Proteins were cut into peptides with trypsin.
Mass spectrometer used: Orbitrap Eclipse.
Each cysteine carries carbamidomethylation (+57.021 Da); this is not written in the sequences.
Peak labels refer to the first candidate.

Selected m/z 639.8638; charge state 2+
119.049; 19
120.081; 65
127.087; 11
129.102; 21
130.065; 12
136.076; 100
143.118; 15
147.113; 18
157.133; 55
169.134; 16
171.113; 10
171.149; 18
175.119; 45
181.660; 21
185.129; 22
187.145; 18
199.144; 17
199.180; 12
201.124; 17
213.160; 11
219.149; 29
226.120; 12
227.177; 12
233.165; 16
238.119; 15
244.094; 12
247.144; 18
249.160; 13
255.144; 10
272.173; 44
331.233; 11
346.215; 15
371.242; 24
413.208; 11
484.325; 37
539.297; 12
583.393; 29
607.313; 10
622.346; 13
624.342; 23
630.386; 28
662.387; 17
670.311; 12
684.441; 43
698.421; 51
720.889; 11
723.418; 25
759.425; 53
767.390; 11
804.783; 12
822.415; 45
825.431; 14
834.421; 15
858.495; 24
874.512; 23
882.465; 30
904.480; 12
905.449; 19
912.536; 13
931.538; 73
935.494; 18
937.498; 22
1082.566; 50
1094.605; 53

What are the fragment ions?
175.119	y1
272.173	y2
371.242	y3
484.325	y4
583.393	y5
684.441	y6
874.512	y7
931.538	y8
1094.605	y9
185.129	b2
255.144	y2-NH3
157.133	a2
136.076	imm(Y)

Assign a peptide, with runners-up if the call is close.
#1 ALYGW(kyn)TVLVPR - 90%

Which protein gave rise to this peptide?
Probable uroporphyrin-III C-methyltransferase HemD (Uroporphyrinogen III methylase) (Urogen III methylase) (SUMT) (Urogen III methylase) (UROM) (hemD, Q6MX34), residues 292 to 302.

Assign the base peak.
m/z 136.076 corresponds to imm(Y), i.e. the immonium ion of tyrosine.

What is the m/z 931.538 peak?
It is y8 at m/z 931.538: the last 8 residues (GWTVLVPR), charge 1+.

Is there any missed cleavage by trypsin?
No missed cleavages.